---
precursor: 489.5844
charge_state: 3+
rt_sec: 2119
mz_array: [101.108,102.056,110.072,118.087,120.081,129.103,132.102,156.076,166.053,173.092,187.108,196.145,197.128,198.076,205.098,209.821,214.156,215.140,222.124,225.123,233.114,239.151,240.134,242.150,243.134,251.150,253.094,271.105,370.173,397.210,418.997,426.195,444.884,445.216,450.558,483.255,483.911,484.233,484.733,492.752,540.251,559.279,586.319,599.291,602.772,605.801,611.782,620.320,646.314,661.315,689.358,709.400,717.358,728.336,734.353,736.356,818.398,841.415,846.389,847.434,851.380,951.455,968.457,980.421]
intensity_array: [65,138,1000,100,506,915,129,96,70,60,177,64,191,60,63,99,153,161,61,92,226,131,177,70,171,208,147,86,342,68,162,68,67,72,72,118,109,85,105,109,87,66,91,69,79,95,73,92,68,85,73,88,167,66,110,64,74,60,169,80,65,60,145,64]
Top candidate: KQLESFNHLHDV
Assignment confidence: 0.99
Lower-ranked matches: nothing close
Monoisotopic mass: 1465.7314 Da
Mass error: -0.0 ppm
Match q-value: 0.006
Observed mass: 1465.731 Da
Order not fixed by the main ion series: K1-Q2, L3-E4
Fragment annotation:
m/z 110.072: immonium H
m/z 120.081: b2-H2O++
m/z 370.173: y3
m/z 233.114: y2
m/z 251.150: HL internal
m/z 240.134: b2-NH3
m/z 243.134: LE internal
m/z 215.140: LE-CO internal
m/z 214.156: QL-CO internal
m/z 253.094: HD internal
m/z 968.457: y8
m/z 102.056: immonium E
m/z 239.151: b2-H2O
m/z 483.255: y4
m/z 734.353: y6
m/z 492.752: b8++
m/z 483.911: prec-NH3+++
m/z 484.733: y8++
m/z 118.087: y1
m/z 605.801: y10++
m/z 620.320: y5
m/z 225.123: LE-H2O internal
m/z 586.319: b5
m/z 540.251: y9-H2O++
m/z 661.315: y11-NH3++
m/z 484.233: b8-NH3++
m/z 847.434: b7
m/z 242.150: QL internal
m/z 101.108: a1

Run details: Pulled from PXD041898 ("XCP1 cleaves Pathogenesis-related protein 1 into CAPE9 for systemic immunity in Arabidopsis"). Source organism: Arabidopsis thaliana. Sample conditions: material: Leaf; genotype: wild type; treatment: salicylic acid. The peptides result from digestion with trypsin. Which instrument? Q Exactive HF.